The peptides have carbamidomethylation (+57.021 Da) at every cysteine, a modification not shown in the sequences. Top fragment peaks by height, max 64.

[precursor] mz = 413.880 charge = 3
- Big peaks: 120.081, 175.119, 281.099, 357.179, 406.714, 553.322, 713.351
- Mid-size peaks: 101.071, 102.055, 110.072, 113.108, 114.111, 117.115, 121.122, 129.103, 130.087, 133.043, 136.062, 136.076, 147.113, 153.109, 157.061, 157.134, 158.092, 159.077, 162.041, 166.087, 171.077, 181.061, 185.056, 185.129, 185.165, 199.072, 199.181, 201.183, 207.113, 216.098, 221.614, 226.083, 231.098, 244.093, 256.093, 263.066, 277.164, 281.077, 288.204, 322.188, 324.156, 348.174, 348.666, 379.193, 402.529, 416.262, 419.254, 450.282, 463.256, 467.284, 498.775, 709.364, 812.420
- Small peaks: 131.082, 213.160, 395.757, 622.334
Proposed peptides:
1. NEALVCHQIR | very high, 99%
Formula: C51H86N18O16S
Calculated mass: 1238.6190 Da
Bonds covered: 8 of 9
Taxon: Homo sapiens
Neutral mass: 1238.618 Da
Residues whose order the peaks leave open: N1-E2
What each peak is:
175.119: y1
288.204: y2
416.262: y3
553.322: y4
277.164: y4 2+
713.351: y5
357.179: y5 2+
812.420: y6
406.714: y6 2+
463.256: y7 2+
498.775: y8 2+
244.093: b2
158.092: y1-NH3
348.666: y5-NH3 2+
226.083: b2-H2O
216.098: a2
157.134: int(AL-CO)
185.129: int(AL)
185.165: int(LV-CO)
213.160: int(LV)
101.071: imm Q
102.055: imm E
110.072: imm H
133.043: imm C(cam)

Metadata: Sample organism: Homo sapiens. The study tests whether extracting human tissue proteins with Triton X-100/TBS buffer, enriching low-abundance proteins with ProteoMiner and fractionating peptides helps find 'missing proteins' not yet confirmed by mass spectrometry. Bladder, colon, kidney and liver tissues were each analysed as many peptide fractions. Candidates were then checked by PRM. Fragment ions were generated by HCD.